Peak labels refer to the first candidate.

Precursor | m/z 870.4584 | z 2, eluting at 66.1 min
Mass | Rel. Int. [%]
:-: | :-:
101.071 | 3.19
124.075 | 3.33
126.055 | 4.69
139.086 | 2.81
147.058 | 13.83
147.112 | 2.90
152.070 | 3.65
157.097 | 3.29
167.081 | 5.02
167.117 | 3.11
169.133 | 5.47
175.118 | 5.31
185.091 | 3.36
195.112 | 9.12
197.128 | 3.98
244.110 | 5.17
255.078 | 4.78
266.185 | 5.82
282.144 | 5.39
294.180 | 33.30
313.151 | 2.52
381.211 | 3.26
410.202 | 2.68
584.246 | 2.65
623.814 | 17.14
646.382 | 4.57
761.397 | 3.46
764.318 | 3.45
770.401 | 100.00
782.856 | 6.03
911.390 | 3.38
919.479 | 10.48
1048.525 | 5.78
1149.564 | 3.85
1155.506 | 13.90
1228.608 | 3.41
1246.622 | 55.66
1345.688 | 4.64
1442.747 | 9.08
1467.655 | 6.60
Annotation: 175.118 y1 +R, 646.382 y6, 919.479 y9 +GSE, 1048.525 y10 +E, 1149.564 y11 +T, 1246.622 y12 +P, 623.814 y12^2, 1345.688 y13 +V, 1442.747 y14 +P, 770.401 y15^2 +P, 1228.608 y12-18, 761.397 y15-18^2, 157.097 int. SP-28, 167.081 int. SP-18, 167.117 int. PP-28, 169.133 int. PV-28, 185.091 int. SP, 195.112 int. PP, 197.128 int. PV, 282.144 int. SPP, 294.180 int. PPV, 381.211 int. SPPV
Peptide call: ISPPVPTEGSESSLALR (confidence 99%)
Protein: Scavenger receptor cysteine-rich domain-containing protein DMBT1 (DMBT1, Q9UGM3)
Organism: Homo sapiens
Precursor neutral mass: 1738.902 Da

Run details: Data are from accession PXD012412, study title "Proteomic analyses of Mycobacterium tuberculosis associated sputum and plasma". Species listed for the study: Mycobacterium tuberculosis and Homo sapiens. Conditions of this sample: extract: FASP tryptic digest. Digest: trypsin. The spectra come from Q Exactive, and fragmentation was by HCD.